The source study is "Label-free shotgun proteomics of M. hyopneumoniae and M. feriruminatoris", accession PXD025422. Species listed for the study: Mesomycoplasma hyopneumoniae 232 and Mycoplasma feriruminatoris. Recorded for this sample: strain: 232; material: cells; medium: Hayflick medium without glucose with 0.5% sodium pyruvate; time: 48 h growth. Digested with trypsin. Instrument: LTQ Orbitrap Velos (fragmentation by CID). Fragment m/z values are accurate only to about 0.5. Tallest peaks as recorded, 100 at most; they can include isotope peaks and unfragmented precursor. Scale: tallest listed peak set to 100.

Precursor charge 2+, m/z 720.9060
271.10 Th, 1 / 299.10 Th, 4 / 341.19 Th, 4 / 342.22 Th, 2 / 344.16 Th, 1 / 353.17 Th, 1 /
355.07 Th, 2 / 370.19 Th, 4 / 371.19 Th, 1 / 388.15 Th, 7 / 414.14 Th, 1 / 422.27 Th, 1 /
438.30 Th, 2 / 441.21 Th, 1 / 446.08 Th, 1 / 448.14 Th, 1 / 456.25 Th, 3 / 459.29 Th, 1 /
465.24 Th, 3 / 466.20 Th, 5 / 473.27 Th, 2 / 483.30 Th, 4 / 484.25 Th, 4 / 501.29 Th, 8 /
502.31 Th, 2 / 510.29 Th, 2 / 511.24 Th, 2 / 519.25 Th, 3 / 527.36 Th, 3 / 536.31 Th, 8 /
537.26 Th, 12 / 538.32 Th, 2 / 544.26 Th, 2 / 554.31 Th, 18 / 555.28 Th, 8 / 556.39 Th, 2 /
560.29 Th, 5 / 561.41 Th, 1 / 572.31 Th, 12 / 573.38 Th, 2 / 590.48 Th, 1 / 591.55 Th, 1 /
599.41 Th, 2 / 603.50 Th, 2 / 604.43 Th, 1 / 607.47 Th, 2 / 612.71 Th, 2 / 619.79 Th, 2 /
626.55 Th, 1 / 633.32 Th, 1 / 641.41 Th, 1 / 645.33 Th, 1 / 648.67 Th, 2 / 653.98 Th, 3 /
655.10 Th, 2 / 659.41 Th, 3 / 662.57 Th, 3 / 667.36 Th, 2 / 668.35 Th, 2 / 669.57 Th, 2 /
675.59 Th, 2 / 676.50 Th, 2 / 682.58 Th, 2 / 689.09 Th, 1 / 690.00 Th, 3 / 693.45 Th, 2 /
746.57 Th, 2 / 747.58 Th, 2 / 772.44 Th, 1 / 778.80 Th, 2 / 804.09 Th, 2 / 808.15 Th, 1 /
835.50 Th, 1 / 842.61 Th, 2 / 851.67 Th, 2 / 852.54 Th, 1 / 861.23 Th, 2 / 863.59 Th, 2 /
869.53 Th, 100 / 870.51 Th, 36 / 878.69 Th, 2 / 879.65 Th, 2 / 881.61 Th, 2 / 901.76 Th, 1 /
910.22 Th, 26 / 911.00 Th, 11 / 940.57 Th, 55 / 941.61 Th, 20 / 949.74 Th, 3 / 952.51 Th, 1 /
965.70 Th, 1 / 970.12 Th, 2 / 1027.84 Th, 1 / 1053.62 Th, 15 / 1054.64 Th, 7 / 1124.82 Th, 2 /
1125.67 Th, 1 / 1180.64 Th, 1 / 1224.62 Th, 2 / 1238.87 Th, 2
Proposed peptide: TTNALAPLVNALDK
Match confidence: 99%
Modified residues: none
Calculated monoisotopic mass: 1439.7984 Da
Mass error: -0.7 ppm
Explained intensity: 61%
Backbone bonds with an ion: 6 of 13
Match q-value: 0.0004
Source protein: Glyceraldehyde-3-phosphate dehydrogenase (gap, Q602B4)
Precursor neutral mass: 1439.797 Da
Order taken from the database: T1-N3, P7-L8, N10-K14
Assignments: 299.10 b3-H2O+, 370.19 b4-H2O+, 388.15 b4+, 483.30 b5-H2O+, 501.29 b5+, 502.31 b5+ iso1, 527.36 y10++, 544.26 a6+, 554.31 b6-H2O+, 560.29 y5+, 561.41 y5+ iso1, 572.31 b6+, 573.38 b6+ iso1, 659.41 y6+, 869.53 y8+, 870.51 y8+ iso1, 940.57 y9+, 941.61 y9+ iso1, 1053.62 y10+, 1054.64 y10+ iso1, 1124.82 y11+, 1125.67 y11+ iso1